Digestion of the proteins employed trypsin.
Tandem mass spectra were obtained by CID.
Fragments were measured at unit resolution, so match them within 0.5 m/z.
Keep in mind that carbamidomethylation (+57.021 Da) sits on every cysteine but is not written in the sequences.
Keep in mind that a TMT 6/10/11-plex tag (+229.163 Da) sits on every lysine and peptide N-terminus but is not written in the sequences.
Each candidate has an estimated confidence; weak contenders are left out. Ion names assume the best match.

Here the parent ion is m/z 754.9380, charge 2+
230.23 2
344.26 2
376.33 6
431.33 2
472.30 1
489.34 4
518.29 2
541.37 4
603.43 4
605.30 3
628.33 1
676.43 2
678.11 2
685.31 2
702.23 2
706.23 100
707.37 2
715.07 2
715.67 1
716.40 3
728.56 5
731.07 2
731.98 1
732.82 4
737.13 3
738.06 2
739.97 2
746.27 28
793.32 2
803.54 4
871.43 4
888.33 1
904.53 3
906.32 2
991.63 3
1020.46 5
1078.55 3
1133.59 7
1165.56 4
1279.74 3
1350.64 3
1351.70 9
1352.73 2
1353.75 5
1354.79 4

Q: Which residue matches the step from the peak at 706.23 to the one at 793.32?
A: A difference of 87.09 is observed; it matches serine (S), residue mass 87.03.

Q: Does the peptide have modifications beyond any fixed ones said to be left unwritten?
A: Nope.

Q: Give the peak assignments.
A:
376.33 → y1 +K
489.34 → y2 +L
603.43 → y3 +N
716.40 → y4 +L
803.54 → y5 +S
904.53 → y6 +T
991.63 → y7 +S
1078.55 → y8 +S
1165.56 → y9 +S
344.26 → b1 +N
431.33 → b2 +S
518.29 → b3 +S
605.30 → b4 +S
706.23 → b5 +T
793.32 → b6 +S
906.32 → b7 +L
1020.46 → b8 +N
1133.59 → b9 +L
472.30 → y2-NH3
707.37 → b5 isotope

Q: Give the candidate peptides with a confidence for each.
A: NSSSTSLNLK [very high]

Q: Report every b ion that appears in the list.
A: b1, b2, b3, b4, b5, b6, b7, b8 and b9.